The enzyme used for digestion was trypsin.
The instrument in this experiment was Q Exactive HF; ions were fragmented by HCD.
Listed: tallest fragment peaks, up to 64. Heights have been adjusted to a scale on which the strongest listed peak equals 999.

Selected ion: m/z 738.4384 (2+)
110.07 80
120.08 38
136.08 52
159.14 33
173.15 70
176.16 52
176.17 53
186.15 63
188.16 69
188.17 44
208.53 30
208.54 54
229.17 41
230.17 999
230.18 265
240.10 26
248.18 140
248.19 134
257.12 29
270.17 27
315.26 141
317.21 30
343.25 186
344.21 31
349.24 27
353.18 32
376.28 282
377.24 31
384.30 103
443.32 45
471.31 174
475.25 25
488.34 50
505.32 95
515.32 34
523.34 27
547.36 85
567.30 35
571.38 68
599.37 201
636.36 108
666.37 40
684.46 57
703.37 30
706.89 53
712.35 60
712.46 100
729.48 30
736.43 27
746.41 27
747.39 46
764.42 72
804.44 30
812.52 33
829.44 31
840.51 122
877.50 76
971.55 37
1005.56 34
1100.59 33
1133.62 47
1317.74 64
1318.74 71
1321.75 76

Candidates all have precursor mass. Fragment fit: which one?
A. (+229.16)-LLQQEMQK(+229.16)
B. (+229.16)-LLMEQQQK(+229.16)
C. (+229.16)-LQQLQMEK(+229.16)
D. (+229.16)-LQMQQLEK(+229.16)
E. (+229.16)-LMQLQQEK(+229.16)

The answer is C.

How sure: 0.99
Explained peaks:
whole tag: 230.17
y1: 376.28
b3: 599.37
b1: 343.25
b2: 471.31
a1: 315.26
b5: 840.51
y3: 636.36
b4: 712.46
y2: 505.32
y5: 877.50
y4: 764.42
a3: 571.38
a4: 684.46
y7: 1133.62
y4-NH3: 747.39
a2: 443.32
b6: 971.55
y6: 1005.56
b7: 1100.59
a5: 812.52
y4-H2O: 746.41